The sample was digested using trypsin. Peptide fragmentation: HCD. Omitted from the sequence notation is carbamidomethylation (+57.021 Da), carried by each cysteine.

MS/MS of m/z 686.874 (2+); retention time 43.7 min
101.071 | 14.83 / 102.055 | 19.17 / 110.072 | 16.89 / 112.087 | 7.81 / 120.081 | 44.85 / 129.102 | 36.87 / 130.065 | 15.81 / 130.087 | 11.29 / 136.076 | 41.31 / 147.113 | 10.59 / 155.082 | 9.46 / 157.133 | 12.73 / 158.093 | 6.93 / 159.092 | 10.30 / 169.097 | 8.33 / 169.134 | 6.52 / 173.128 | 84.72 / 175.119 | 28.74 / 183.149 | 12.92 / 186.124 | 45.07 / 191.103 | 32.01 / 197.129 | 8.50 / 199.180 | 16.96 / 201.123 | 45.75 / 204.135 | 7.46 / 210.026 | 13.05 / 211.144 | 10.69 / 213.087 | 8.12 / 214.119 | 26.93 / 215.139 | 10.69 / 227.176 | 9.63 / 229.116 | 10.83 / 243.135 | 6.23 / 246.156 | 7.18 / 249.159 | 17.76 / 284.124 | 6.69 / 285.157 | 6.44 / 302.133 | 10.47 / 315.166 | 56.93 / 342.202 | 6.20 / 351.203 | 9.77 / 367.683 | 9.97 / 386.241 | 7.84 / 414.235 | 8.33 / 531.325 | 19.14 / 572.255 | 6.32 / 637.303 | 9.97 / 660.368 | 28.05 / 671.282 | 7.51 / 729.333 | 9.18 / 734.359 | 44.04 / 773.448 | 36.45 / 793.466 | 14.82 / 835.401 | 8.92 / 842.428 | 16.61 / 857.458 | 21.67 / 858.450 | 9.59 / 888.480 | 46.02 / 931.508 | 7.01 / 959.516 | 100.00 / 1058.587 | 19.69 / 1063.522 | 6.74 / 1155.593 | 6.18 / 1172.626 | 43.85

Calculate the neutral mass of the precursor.
With 1.00728 as the proton mass, (m/z − 1.00728) × 2 = 1371.733 Da.

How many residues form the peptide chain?
13 residues in total.

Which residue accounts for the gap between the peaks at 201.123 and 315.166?
A gap of 114.043 fits asparagine (N), residue mass 114.043.

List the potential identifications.
TVNVADIESVVAR
Reliability: 99%

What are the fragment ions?
102.055,immonium E
112.087,immonium R-NH3
158.093,y1-NH3
173.128,a2
175.119,y1
186.124,int. VN-CO
201.123,b2
214.119,int. VN
215.139,int. IE-CO
243.135,int. IE
246.156,y2
285.157,int. NVA
315.166,b3
386.241,a4
414.235,b4
531.325,y5
660.368,y6
773.448,y7
842.428,b8
888.480,y8
959.516,y9
1058.587,y10
1155.593,y11-NH3
1172.626,y11

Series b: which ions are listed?
b2, b3, b4 and b8.

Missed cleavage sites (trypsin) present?
None.

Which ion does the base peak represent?
The peak at m/z 959.516 comes from y9, that is, the last 9 residues (ADIESVVAR), charge 1+.

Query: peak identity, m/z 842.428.
Peak at m/z 842.428, assigned b8: the first 8 residues (TVNVADIE), charge 1+.